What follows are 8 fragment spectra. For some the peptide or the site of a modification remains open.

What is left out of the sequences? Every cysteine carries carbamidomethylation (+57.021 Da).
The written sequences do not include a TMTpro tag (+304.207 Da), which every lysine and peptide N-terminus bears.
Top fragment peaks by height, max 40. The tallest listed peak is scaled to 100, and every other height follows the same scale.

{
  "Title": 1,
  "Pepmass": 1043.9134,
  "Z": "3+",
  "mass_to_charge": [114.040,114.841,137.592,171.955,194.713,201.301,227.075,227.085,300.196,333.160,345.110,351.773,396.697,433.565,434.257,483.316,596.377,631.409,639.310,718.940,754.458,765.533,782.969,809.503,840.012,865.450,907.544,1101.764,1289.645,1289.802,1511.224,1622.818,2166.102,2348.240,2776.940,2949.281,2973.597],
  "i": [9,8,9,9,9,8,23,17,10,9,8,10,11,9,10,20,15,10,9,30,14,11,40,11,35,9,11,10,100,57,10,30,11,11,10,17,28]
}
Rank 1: EVKPQVFAGLYPVEANQYEALR
Confidence in the match: strong, 90%
Neutral mass: 3128.718 Da
Residues whose order the peaks leave open: V2-K3, P4-V6, L10-Y11, P12-R22
Peak identities: 434.257 = b1, 483.316 = b3++, 639.310 = int PVEANQ, 718.940 = b7++, 754.458 = b8++, 782.969 = b9++, 1289.645 = y11, 1289.802 = b6, 1622.818 = y14

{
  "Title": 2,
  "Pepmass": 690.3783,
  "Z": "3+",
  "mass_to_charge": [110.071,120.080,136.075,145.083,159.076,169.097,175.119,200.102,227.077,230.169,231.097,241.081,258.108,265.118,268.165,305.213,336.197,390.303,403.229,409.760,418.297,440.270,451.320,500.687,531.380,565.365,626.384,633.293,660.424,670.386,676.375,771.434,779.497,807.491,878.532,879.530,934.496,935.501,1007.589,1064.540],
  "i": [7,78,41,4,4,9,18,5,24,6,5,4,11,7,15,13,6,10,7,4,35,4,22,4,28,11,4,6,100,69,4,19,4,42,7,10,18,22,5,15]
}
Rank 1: LIEFAQEYTPAVVER
Confidence in the match: very strong, 99%
Neutral mass: 2068.113 Da
Residues whose order the peaks leave open: Q6-E7, P10-V12, V13-E14
Peak identities: 120.080 = imm(F), 136.075 = imm(Y), 169.097 = int PA, 175.119 = y1, 200.102 = int AQ, 258.108 = int QE, 265.118 = int YT, 268.165 = int PAV, 305.213 = cleaved tag, 390.303 = a1, 403.229 = y3, 418.297 = b1, 531.380 = b2, 660.424 = b3, 670.386 = y6, 771.434 = y7, 779.497 = a4, 807.491 = b4, 878.532 = b5, 934.496 = y8

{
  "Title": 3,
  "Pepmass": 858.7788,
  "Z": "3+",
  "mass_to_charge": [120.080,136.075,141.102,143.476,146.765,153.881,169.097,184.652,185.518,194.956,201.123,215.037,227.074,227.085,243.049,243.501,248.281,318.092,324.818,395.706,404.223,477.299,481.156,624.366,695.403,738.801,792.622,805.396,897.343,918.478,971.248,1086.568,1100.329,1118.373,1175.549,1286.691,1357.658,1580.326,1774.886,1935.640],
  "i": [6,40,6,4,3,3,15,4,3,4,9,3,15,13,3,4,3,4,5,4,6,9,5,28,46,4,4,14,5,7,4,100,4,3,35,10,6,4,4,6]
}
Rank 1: TAFAYSDDISLPALMQAAGATR
Confidence in the match: strong, 90%
Neutral mass: 2573.315 Da
Residues whose order the peaks leave open: T1-A2, Y5-D8, S10-L11, P12-A13, M15-A18, G19-R22
Peak identities: 120.080 = imm(F), 136.075 = imm(Y), 141.102 = int PA-CO, 169.097 = int PA, 201.123 = int IS, 318.092 = int SDD, 404.223 = y4, 477.299 = b2, 481.156 = int YSDD, 624.366 = b3, 695.403 = b4, 805.396 = y8, 918.478 = y9, 1086.568 = y11, 1175.549 = b8, 1286.691 = y13, 1357.658 = b10-H2O

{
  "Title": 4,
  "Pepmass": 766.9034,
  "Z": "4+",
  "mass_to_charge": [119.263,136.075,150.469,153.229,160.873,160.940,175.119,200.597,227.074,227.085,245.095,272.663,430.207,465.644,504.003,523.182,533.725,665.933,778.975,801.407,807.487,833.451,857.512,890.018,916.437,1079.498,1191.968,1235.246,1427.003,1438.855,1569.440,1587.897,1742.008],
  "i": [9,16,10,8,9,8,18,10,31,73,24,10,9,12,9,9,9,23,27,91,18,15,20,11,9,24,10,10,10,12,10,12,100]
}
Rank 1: LLGIVRPYLPEGEPM[Oxidation]YDPEALTDR
Confidence in the match: weak, 60%
Neutral mass: 3063.584 Da
Peak identities: 136.075 = imm(Y), 175.119 = y1, 523.182 = int PM[Oxidation]YD, 801.407 = y7, 916.437 = y8, 1079.498 = y9, 1742.008 = b13

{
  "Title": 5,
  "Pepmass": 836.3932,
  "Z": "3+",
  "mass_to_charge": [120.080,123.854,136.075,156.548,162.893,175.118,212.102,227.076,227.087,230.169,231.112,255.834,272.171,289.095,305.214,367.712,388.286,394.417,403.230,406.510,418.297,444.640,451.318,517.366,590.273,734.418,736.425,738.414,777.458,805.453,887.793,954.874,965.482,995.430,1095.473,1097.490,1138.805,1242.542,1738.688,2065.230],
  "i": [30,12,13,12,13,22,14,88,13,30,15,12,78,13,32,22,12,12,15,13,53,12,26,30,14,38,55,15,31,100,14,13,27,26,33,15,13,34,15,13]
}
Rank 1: LVCGACQTAFTEFEGMEPR
Confidence in the match: very strong, 99%
Neutral mass: 2506.158 Da
Residues whose order the peaks leave open: C3-G4, Q7-A9, T11-E17
Peak identities: 120.080 = imm(F), 175.118 = y1, 272.171 = y2, 289.095 = int CQ, 305.214 = cleaved tag, 418.297 = b1, 517.366 = b2, 734.418 = b4, 777.458 = a5, 805.453 = b5, 965.482 = b6, 1095.473 = y9, 1242.542 = y10

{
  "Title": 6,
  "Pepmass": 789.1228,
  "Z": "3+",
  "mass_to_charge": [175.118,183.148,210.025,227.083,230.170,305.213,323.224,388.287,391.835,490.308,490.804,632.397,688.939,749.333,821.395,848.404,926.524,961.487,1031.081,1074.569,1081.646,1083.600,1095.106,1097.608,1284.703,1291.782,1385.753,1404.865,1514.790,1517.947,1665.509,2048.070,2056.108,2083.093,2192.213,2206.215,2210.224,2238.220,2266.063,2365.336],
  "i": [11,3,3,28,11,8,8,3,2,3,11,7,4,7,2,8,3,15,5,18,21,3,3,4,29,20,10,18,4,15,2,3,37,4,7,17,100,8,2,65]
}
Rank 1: NKETPIILVCQTGQR
Confidence in the match: very strong, 99%
Neutral mass: 2364.347 Da
Residues whose order the peaks leave open: N1-K2, P5-I6, C10-Q14
Peak identities: 175.118 = y1, 305.213 = cleaved tag, 490.804 = b3++, 749.333 = y6, 848.404 = y7, 961.487 = y8, 1074.569 = y9, 1081.646 = b4, 1284.703 = y11, 1291.782 = b6, 1385.753 = y12, 1404.865 = b7, 1514.790 = y13, 1517.947 = b8, 2365.336 = prec

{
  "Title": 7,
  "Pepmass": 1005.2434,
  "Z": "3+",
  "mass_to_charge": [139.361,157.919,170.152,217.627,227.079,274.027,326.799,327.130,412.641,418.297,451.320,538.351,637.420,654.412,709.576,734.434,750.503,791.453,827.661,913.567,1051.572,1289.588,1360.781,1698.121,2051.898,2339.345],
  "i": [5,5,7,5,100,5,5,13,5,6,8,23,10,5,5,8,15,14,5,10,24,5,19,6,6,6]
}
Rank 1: ITTNGPYPLVPNDLSTLYIVSK
Confidence in the match: strong, 90%
Neutral mass: 3012.708 Da
Residues whose order the peaks leave open: T2-N4, P6-Y7, P8-V10, P11-L17
Peak identities: 327.130 = int PND, 418.297 = b1, 451.320 = y1, 538.351 = y2, 637.420 = y3, 734.434 = b4, 750.503 = y4, 791.453 = b5, 913.567 = y5, 1051.572 = b7, 1360.781 = b10

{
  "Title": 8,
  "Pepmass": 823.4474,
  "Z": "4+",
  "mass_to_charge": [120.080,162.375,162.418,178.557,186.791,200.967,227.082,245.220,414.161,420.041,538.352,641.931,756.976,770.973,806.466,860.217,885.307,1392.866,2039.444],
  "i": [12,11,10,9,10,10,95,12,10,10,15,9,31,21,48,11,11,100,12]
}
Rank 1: DKGLTVLGFPSNDFQQEPGNSK
Confidence in the match: weak, 60%
Neutral mass: 3289.760 Da
Peak identities: 120.080 = imm(F), 414.161 = int PSND, 538.352 = y2, 806.466 = y5, 1392.866 = b8

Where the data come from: The sample was digested using trypsin. Recorded on Orbitrap Exploris 480. The software merged each recognised isotope cluster into one peak at charge 1.